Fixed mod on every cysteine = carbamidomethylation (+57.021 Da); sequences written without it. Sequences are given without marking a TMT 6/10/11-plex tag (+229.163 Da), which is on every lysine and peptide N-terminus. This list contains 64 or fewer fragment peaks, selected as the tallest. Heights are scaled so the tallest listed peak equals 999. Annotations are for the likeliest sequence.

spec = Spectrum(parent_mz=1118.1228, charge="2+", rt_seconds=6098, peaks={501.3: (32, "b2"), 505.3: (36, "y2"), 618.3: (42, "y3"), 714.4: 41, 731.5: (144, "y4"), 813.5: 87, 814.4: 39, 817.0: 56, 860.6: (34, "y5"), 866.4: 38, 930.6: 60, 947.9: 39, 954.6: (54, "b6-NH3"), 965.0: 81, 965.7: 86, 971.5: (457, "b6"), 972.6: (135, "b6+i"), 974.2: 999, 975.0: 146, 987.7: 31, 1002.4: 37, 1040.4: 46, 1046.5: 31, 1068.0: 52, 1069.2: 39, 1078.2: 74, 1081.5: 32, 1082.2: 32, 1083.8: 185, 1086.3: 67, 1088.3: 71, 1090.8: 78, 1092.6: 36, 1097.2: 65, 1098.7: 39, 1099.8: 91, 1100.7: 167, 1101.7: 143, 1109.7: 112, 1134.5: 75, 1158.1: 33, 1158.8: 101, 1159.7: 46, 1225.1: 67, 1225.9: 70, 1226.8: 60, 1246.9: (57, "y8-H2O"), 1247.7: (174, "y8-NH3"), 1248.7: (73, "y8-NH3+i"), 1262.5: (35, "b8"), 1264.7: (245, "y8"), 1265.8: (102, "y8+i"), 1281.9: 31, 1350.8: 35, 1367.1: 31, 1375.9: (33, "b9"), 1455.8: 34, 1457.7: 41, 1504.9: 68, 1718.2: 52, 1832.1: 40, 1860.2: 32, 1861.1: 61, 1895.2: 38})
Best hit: RDQLNDQYLELLEK
Est. probability: 0.99
Competing matches: none
Chemical formula: C93[13C]8H165N23[15N]2O31
Precursor error: -0.1 ppm
Backbone bonds with an ion: 7 of 13
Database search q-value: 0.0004
From protein: Coiled-coil domain-containing protein 93 (CCDC93, Q567U6)
Location: 588-601
Taxon: Homo sapiens
Residues the ladder does not order: R1-D2, Q3-D6, Q7-Y8, E13-K14

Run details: The sample was obtained from Homo sapiens. The study identifies LRMDA as a Commander (Retriever) binding protein that links Commander to RAB32, and tests its role in melanosome biogenesis and oculocutaneous albinism type 7. GFP-trap interactomes of GFP-LRMDA (wild type and point mutants) versus GFP in RPE1-hTERT cells, and of GFP-VPS26C in MNT1 melanocytes, were quantified with TMT multiplexed proteomics. Sample conditions: material: GFP-trap pulldown from cultured cells; treatment: GFP-trap pull-down; method: TMT 10plex, high-pH fractionated, SPS-MS3, Proteome Discoverer result file. Protease used: trypsin. The experiment used CID for fragmentation. Fragment tolerance: 0.5 m/z.